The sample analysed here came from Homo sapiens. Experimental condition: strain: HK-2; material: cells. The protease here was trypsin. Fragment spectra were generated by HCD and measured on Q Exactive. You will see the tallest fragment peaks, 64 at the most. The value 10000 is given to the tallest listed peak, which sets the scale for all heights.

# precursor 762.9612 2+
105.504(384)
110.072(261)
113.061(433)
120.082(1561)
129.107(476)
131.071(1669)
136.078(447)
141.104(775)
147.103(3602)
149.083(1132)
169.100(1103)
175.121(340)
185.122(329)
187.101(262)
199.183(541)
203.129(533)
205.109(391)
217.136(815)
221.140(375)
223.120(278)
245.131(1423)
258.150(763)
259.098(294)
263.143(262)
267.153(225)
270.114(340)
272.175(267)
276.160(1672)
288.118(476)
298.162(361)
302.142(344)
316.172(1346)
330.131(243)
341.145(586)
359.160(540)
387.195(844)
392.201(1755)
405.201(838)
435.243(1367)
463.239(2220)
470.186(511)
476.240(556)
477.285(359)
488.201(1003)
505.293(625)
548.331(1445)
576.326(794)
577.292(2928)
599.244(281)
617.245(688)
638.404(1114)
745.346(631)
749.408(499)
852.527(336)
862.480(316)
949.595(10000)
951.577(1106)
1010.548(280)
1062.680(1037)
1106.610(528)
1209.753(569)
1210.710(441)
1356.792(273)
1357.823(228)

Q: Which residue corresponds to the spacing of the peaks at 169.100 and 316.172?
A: A gap of 147.072 fits phenylalanine (F), residue mass 147.068.

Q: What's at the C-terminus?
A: Arginine (R).

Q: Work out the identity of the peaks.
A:
* 175.121 = y1 +R
* 272.175 = y2 +P
* 638.404 = y6
* 949.595 = y9 +PTI
* 1062.680 = y10 +I
* 1209.753 = y11 +F
* 169.100 = b2 +AP
* 316.172 = b3 +F
* 463.239 = b4 +F
* 576.326 = b5 +I
* 298.162 = b3-H2O
* 141.104 = a2
* 435.243 = a4
* 548.331 = a5
* 392.201 = int(PFF)
* 120.082 = immonium F

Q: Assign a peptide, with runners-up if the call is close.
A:
1. APFFIPTIPGLVPR	very high, 99%

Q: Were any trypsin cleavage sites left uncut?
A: None were missed.

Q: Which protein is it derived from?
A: WD repeat-containing protein 36 (WDR36, Q8NI36), residues 731 to 744.

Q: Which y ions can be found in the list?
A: y1, y2, y6, y9, y10 and y11.